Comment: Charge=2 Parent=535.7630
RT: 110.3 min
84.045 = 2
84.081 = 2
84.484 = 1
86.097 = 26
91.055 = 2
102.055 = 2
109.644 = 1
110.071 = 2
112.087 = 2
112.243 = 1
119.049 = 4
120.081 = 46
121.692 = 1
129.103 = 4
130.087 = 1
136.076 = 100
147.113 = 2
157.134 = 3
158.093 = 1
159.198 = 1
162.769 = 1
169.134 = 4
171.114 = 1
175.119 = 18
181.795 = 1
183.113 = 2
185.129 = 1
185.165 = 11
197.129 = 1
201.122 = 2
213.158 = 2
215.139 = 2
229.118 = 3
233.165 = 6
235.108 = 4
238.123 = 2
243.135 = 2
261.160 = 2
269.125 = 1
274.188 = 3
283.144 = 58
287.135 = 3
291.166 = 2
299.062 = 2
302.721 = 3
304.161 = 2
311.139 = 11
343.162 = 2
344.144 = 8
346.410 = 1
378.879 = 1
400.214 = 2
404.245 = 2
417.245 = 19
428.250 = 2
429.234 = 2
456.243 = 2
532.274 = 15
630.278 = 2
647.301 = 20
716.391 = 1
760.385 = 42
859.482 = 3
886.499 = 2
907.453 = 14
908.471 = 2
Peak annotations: 84.045 -> immonium E-H2O, 86.097 -> immonium L/I, 102.055 -> immonium E, 112.087 -> immonium R-NH3, 120.081 -> immonium F, 136.076 -> immonium Y, 158.093 -> y1-NH3, 175.119 -> y1, 201.122 -> int LD-CO, 215.139 -> int LE-CO, 229.118 -> int LD, 233.165 -> int FL-CO, 243.135 -> int LE, 261.160 -> int FL, 283.144 -> a2, 287.135 -> y2-NH3, 304.161 -> y2, 311.139 -> b2, 344.144 -> int LDD, 417.245 -> y3, 532.274 -> y4, 630.278 -> y5-NH3, 647.301 -> y5, 760.385 -> y6, 907.453 -> y7
Sequence: YFLDDLER
Chance of being right: 0.99
Molecular formula: C49H71N11O16
Theoretical neutral mass: 1069.5080 Da
Precursor error: +3.2 ppm
Backbone bonds with an ion: 7 of 7
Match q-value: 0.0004
Taxon: Caenorhabditis elegans
Neutral mass: 1069.511 Da
Residues whose order the peaks leave open: none

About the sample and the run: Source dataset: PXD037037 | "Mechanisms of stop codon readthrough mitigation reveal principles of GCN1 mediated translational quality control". Species in the dataset: Caenorhabditis elegans and Homo sapiens. Cleavage enzyme: trypsin. The instrument was Q Exactive HF, and the fragmentation method was HCD.